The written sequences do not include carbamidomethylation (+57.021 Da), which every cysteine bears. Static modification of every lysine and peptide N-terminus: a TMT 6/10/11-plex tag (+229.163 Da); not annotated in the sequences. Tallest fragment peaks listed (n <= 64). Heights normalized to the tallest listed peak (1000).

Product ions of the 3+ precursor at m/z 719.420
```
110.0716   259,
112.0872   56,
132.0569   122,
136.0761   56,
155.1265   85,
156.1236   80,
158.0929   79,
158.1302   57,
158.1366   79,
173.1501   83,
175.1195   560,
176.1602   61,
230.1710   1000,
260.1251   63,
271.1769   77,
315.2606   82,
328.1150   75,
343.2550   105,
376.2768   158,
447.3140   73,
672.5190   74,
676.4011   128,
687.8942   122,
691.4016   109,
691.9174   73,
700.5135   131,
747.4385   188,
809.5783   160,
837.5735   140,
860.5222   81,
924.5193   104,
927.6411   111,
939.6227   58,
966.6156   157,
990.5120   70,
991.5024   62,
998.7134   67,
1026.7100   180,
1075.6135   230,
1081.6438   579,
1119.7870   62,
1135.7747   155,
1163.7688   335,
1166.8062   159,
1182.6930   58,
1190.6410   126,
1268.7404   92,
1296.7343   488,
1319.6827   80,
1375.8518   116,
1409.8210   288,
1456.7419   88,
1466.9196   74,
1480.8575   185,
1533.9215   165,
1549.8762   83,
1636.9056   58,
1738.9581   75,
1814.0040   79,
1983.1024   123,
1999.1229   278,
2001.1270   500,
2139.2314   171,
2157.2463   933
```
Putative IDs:
1. LKHEDTNLASSTLLR (90%)
2. LKHEDTNLASSTIIR (10%)
Elemental formula: C88[13C]8H164N24[15N]2O29
Monoisotopic mass: 2155.2367 Da
Intensity explained: 53%
Bonds covered: 10 of 14
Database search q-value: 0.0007
Neutral mass: 2155.238 Da
Explained peaks for the leading candidate:
230.1710,whole tag
1081.6438,b5
175.1195,y1
1296.7343,b7
1409.8210,b8
110.0716,immonium H
1075.6135,y10
747.4385,y7
1480.8575,b9
809.5783,a3
966.6156,b4
837.5735,b3
700.5135,b2
676.4011,y6
1190.6410,y11
343.2550,b1
1268.7404,a7
1456.7419,y13
1549.8762,b10-H2O
315.2606,a1
860.5222,y8
1319.6827,y12
158.0929,y1-NH3
1814.0040,y14
271.1769,y2-NH3
672.5190,a2
1182.6930,b6
1636.9056,b11-H2O
112.0872,immonium R-NH3

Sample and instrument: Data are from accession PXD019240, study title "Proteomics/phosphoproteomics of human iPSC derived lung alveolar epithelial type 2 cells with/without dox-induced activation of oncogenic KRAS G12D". Sample from Homo sapiens. Sample details: strain: iPSC line with NKX2-1 GFP and SFTPC tdTomato reporters; material: iPSC-derived alveolar epithelial type 2 cells; genotype: doxycycline-inducible KRAS G12D in AAVS1; extract: whole proteome; tmt mix: doxycycline vs vehicle. Protease: trypsin. The instrument used was Q Exactive HF-X. Note that fragments of known charge are reported as if singly charged.